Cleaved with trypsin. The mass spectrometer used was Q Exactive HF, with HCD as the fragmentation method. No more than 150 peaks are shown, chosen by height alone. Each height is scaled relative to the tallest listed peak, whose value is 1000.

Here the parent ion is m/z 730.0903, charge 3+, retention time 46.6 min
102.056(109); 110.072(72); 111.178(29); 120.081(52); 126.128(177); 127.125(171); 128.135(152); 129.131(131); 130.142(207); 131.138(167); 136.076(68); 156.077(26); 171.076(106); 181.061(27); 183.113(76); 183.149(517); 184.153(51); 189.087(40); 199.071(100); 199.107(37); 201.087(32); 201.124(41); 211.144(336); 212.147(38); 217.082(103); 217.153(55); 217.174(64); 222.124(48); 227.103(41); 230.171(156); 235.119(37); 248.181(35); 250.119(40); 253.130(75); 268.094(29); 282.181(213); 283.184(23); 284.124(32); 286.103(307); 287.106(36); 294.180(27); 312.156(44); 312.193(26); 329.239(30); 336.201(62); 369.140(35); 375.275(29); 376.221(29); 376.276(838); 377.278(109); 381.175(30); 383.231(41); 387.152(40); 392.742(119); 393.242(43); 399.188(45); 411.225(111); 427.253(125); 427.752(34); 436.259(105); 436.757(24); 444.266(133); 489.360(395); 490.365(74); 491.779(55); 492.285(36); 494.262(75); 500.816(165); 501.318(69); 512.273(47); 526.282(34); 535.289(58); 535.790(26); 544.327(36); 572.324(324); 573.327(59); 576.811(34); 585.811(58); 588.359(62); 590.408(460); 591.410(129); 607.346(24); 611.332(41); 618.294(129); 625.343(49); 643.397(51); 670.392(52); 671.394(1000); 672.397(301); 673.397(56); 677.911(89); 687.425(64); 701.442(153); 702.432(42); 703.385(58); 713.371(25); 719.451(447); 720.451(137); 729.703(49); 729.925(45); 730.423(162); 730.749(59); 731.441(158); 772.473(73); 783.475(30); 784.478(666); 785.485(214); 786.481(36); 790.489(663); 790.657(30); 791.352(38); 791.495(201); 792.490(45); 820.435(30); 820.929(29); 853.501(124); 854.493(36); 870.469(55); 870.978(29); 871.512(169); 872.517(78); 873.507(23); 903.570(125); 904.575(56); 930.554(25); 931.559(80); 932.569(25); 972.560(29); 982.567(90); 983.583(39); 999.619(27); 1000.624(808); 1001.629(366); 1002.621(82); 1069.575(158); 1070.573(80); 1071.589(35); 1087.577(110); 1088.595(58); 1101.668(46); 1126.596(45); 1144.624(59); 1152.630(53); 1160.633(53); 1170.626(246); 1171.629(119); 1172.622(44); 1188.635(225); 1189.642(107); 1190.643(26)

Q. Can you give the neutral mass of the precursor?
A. By the relation M = (m/z − 1.00728) × 3, M is 2187.249 Da.

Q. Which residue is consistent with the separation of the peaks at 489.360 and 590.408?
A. The gap equals 101.048 and corresponds to threonine (T), which has a residue mass of 101.048.

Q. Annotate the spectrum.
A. 376.276: y1, 489.360: y2, 590.408: y3, 719.451: y4, 790.489: y5, 903.570: y6, 1000.624: y7, 500.816: y7^2+, 1101.668: y8, 329.239: b1, 444.266: b2, 572.324: b4, 671.394: b5, 784.478: b6, 871.512: b7, 1087.577: b9, 1188.635: b10, 701.442: y4-H2O, 772.473: y5-H2O, 853.501: b7-H2O, 1069.575: b9-H2O, 1170.626: b10-H2O, 544.327: a4, 643.397: a5, 1160.633: a10, 171.076: internal-ST-H2O, 183.113: internal-IS-H2O, 183.149: internal-PI-CO, 189.087: internal-ST, 199.071: internal-SE-H2O, 199.107: internal-TP, 201.087: internal-AE, 201.124: internal-IS, 211.144: internal-PI, 217.082: internal-SE, 282.181: internal-PIA, 294.180: internal-TPI-H2O, 312.193: internal-TPI, 383.231: internal-TPIA, 411.225: internal-PIAE, 512.273: internal-PIAET, 102.056: imm. E, 230.171: cleaved tag, 126.128: tag reporter, 127.125: tag reporter, 128.135: tag reporter, 129.131: tag reporter, 130.142: tag reporter, 131.138: tag reporter, 184.153: internal-PI-CO iso1, 212.147: internal-PI iso1, 283.184: internal-PIA iso1, 377.278: y1 iso1, 490.365: y2 iso1, 501.318: y7^2+ iso1, 573.327: b4 iso1, 591.410: y3 iso1, 672.397: b5 iso1, 673.397: b5 iso2, 720.451: y4 iso1, 785.485: b6 iso1, 791.495: y5 iso1, 872.517: b7 iso1, 904.575: y6 iso1, 1001.629: y7 iso1, 1070.573: b9-H2O iso1, 1171.629: b10-H2O iso1, 1172.622: b10-H2O iso2, 1189.642: b10 iso1, 1190.643: b10 iso2

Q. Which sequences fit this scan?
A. [TMT6plex]-VDGAVISESTPIAETIK[TMT6plex]
Chance of being right: 99%
Also possible: none in contention

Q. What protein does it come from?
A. Lamina-associated polypeptide 2, isoform beta (Tmpo, Q62733), residues 269 to 285.

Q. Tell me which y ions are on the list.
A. y1, y2, y3, y4, y5, y6, y7 and y8.